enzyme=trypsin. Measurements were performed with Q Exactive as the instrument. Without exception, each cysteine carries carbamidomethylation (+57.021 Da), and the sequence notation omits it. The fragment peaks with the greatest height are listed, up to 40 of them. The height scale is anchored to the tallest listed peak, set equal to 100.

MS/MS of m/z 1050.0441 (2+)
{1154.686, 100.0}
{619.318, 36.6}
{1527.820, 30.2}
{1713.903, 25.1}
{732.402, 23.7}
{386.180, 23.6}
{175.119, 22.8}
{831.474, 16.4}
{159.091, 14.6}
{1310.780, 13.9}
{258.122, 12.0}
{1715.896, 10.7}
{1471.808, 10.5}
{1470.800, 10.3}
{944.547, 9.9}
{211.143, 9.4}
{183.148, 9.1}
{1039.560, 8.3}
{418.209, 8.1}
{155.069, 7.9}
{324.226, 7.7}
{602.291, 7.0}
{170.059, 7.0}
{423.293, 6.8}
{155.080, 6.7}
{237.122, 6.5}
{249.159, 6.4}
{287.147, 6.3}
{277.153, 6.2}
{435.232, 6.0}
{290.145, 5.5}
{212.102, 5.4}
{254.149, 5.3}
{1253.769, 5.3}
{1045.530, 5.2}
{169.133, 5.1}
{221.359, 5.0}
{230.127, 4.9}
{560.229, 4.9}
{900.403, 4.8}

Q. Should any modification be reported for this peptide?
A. The answer is no.

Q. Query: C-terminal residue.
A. Arginine, i.e. R.

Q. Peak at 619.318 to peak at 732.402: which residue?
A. Gap of 113.084 observed, consistent with residue mass 113.084 for leucine or isoleucine (L/I).

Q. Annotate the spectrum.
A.
* 159.09 = imm(W)
* 175.12 = y1
* 183.15 = internal PL-CO
* 211.14 = internal PL
* 230.13 = a2
* 254.15 = internal GVP
* 258.12 = b2
* 324.23 = internal PLI
* 386.18 = b3
* 418.21 = y3-NH3
* 423.29 = internal VPLI
* 435.23 = y3
* 602.29 = y5-NH3
* 619.32 = y5
* 732.40 = y6
* 831.47 = y7
* 944.55 = y8
* 1154.69 = y10
* 1253.77 = y11
* 1310.78 = y12
* 1470.80 = y13
* 1471.81 = y13 isotope
* 1527.82 = y14
* 1713.90 = y15

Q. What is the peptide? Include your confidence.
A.
1) WAQWGCGVPLIVLPSPYR: 0.99

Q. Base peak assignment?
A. m/z 1154.686 corresponds to y10, i.e. the last 10 residues (PLIVLPSPYR), charge 1+.

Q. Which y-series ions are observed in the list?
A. y1, y3, y5, y6, y7, y8, y10, y11, y12, y13, y14 and y15.